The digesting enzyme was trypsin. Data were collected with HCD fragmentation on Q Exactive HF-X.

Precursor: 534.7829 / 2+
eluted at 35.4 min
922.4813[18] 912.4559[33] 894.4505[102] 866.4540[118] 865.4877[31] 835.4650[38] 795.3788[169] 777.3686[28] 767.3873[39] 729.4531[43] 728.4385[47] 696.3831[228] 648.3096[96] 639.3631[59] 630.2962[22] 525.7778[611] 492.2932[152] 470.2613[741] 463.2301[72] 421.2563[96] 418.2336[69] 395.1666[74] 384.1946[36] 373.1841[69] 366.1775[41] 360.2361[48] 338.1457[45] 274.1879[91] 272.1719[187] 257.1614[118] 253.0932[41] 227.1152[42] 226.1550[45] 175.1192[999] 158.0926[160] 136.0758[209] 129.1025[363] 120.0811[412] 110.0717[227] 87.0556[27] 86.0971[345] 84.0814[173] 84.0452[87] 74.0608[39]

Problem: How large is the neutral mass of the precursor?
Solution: The m/z less the proton mass (1.00728), all multiplied by 2, is 1067.551 Da.

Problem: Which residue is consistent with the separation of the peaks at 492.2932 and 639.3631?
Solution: Observed difference: 147.0699. Matching residue: phenylalanine (F). Residue mass: 147.0684.

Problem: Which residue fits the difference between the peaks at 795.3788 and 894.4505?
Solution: The difference is 99.0717, which corresponds to valine (V), residue mass 99.0684.

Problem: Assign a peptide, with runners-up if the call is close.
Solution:
#1 ESRGFAFVR	0.99

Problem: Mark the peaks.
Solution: y1 = 175.1192, y2 = 274.1879, y3 = 421.2563, y4 = 492.2932, y5 = 639.3631, y6 = 696.3831, y8 2+ = 470.2613, b3 = 373.1841, b6 = 648.3096, b7 = 795.3788, b8 = 894.4505, y1-NH3 = 158.0926, y2-NH3 = 257.1614, y7-NH3 = 835.4650, y7-NH3 2+ = 418.2336, b6-H2O = 630.2962, b7-H2O = 777.3686, a7 = 767.3873, a8 = 866.4540, parent-H2O 2+ = 525.7778, imm E-H2O = 84.0452, imm F = 120.0811